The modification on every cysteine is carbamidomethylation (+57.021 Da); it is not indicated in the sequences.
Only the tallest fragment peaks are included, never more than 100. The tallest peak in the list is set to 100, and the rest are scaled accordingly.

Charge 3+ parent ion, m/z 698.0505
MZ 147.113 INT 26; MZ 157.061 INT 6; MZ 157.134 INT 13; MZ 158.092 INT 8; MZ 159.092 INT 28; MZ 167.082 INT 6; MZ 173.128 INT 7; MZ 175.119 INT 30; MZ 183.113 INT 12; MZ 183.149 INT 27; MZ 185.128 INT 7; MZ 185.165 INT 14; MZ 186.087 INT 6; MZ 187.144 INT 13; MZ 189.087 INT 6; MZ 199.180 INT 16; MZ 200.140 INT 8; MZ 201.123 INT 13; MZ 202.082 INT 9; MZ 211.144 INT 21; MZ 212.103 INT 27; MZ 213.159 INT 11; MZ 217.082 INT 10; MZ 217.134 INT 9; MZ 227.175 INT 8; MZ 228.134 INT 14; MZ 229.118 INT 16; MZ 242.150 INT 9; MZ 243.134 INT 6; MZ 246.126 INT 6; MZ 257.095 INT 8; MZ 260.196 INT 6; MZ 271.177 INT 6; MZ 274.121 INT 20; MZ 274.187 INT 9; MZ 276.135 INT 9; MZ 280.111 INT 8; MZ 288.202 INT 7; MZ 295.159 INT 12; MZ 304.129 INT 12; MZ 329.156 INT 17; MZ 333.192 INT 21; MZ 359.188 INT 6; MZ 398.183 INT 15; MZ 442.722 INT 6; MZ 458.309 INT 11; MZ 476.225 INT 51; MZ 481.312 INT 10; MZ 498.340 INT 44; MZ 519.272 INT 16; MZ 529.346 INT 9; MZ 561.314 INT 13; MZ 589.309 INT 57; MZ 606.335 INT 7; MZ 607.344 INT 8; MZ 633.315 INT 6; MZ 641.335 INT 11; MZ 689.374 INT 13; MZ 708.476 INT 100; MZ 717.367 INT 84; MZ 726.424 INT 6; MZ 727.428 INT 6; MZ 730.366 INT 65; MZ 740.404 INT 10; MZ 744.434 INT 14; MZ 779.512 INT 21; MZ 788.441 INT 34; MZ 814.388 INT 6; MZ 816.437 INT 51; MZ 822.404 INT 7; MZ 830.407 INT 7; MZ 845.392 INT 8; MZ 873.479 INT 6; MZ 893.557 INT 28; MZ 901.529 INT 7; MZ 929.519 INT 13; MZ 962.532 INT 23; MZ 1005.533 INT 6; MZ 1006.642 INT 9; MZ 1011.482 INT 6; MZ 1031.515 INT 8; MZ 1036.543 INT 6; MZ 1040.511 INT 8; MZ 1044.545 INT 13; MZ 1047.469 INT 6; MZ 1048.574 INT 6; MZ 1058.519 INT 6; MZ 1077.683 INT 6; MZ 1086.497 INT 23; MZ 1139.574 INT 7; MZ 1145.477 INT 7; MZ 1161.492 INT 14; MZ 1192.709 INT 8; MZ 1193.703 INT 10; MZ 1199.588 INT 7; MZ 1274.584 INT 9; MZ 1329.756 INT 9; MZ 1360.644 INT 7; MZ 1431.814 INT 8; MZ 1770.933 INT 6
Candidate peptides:
1) ICFQITHDALNAPLPILR (confident)
Mods: only the fixed ones; Formula: C95H154N26O25S; Calculated monoisotopic mass: 2091.1299 Da; Cleavages seen: 11 of 17; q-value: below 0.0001; From protein: Zinc finger, ZZ-type with EF hand domain 1 (zzef1, A0A8P4KKN0); Protein's organism: Dicentrarchus labrax; Residues the ladder does not order: I1-C2, F3-T6, P13-L14, P15-I16
Interpreted peaks: y1-NH3 = 158.092, y1 = 175.119, a2 = 246.126, y2-NH3 = 271.177, b2 = 274.121, y2 = 288.202, y4-NH3 = 481.312, y4 = 498.340, y6 = 708.476, y7 = 779.512, y8 = 893.557, y9 = 1006.642, y10 = 1077.683, b9 = 1086.497, y11 = 1192.709, y11 M+1 = 1193.703, b10 = 1199.588, y12 = 1329.756
Likely co-fragmented peptide: RGDFIQVLDNSDPNWWK/3 at m/z 697.34, with y1 = 147.113, b3 = 329.156, y2 = 333.192, b4 = 476.225, y3 = 519.272, b5 = 589.309, y4 = 633.315, b6 = 717.367, y5 = 730.366, b7 = 816.437, y6 = 845.392, b8 = 929.519, b9 = 1044.545, y9 = 1161.492, y10 = 1274.584, b12 = 1360.644

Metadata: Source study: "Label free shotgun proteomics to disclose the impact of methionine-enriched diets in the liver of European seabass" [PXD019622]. The sample was obtained from Dicentrarchus labrax. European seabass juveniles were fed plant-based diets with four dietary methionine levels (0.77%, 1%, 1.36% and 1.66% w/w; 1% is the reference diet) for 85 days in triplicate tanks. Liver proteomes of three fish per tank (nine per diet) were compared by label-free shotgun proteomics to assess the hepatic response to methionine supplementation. Recorded for this sample: material: liver; time: 85 days of feeding. The peptides result from digestion with trypsin. MS/MS acquired on Q Exactive.